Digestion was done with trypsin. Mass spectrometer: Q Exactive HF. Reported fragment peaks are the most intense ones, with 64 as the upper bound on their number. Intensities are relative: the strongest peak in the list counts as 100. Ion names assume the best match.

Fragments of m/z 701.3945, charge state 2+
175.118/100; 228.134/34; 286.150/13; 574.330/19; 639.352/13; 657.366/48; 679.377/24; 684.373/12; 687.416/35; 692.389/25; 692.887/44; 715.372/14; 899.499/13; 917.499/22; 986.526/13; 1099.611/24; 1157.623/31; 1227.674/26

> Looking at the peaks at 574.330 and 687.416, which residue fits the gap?
It works out to 113.086, which fits leucine or isoleucine (L/I) (residue mass 113.084).

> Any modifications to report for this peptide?
Yes, it bears deamidation on Q6.

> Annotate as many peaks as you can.
y1 at 175.118, b2 at 228.134, y2-NH3 at 286.150, y5 at 574.330, y6 at 687.416, parent-H2O(2+) at 692.389, parent-NH3(2+) at 692.887, b6 at 715.372, b8 at 899.499, y8 at 917.499, b9 at 986.526, b10 at 1099.611, y10-NH3 at 1157.623, b11 at 1227.674

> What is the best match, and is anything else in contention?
{"VQTRTQ(+0.98)IASLQR": "firm"}

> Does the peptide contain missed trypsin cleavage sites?
No cut occurred after R4, so the count is 1.

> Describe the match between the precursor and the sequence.
Error in ppm: +0.6 (calculated m/z 701.3941).